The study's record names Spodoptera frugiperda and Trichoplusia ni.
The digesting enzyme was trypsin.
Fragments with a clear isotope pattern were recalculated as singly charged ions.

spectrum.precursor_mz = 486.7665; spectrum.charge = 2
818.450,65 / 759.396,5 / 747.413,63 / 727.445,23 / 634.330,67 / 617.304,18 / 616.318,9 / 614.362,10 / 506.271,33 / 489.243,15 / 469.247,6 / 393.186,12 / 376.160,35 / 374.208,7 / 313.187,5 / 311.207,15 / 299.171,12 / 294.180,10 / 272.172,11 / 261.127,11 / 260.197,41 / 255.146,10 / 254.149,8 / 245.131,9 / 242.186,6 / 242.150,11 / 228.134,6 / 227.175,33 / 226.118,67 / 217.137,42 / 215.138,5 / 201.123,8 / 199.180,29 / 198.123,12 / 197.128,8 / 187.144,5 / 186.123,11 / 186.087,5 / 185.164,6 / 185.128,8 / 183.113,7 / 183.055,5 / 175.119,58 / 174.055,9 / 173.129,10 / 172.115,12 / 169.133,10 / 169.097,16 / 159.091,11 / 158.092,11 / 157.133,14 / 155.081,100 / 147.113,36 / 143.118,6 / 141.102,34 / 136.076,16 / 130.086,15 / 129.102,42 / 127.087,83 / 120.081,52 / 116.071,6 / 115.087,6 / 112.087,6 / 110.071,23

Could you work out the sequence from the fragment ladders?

Precursor m/z = 486.7665, charge = 2+, neutral mass = 971.518 Da.

y series, read from the C-terminus, beginning at water plus a proton (19.018):
y1 175.119: +156.101 = R
y(n) 393.186: +218.067 = possibly A + M(+15.99), or M + S
y(n) 506.271: +113.085 = L/I
y(n) 634.330: +128.059 = Q
y(n) 747.413: +113.083 = L/I
y(n) 818.450: +71.037 = A
What is left from the last y ion to MH+: 154.08 = possibly G + P

b ladder (N-terminus first), start = proton (1.007):
b2 155.081: +154.074 = possibly G + P
b3 226.118: +71.037 = A

The steps fix <154.074>ALQL<218.067>R, where a mass stands for residues that they leave open. Leu and Ile weigh the same, so both are written L.

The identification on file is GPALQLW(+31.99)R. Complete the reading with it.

GP weighs 154.074, for the gap of 154.074.
W(+31.99) weighs 218.069, for the gap of 218.067.
Peptide mass: 971.519 Da (calculated).

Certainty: 0.90
Fragment annotation: 155.081 b2, 127.087 a2, 226.118 b3, 634.330 y4, 818.450 y6, 747.413 y5, 175.119 y1, 376.160 y2-NH3, 141.102 int(PA-CO), 506.271 y3, 617.304 y4-NH3, 169.097 int(PA), 489.243 y3-NH3, 157.133 int(AL-CO), 198.123 a3, 393.186 y2, 159.091 immonium W, 158.092 y1-NH3, 242.150 int(LQ), 616.318 y4-H2O, 185.128 int(AL), 374.208 y5^2+, 112.087 immonium R-NH3, 313.187 int(ALQ)